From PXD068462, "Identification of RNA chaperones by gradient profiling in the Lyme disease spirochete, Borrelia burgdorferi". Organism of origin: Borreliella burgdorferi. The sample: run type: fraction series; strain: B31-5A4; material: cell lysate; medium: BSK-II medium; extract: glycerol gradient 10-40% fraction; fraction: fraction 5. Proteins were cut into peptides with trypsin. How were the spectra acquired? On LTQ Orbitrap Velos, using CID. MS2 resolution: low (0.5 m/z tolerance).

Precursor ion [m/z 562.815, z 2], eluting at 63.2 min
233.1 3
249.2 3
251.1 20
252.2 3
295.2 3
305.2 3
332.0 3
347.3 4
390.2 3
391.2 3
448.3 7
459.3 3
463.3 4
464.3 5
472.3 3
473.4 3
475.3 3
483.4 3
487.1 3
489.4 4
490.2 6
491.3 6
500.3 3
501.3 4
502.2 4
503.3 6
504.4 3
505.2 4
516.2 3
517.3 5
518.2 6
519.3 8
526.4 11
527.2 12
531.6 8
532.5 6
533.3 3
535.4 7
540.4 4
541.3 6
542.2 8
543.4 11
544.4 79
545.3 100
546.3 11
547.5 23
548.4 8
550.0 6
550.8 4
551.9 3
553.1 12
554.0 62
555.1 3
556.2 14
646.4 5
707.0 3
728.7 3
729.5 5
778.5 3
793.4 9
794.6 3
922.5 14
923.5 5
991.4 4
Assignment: TTEFVVTSLK, 98%
Observed mass: 1123.615 Da; Order not fixed by the main ion series: S8-K10
Peaks accounted for: 332.0 -> b3, 347.3 -> y3, 448.3 -> y4, 547.5 -> y5, 548.4 -> y5 isotope, 554.0 -> precursor-18^2+, 646.4 -> y6, 778.5 -> b7, 793.4 -> y7, 794.6 -> y7 isotope, 922.5 -> y8, 923.5 -> y8 isotope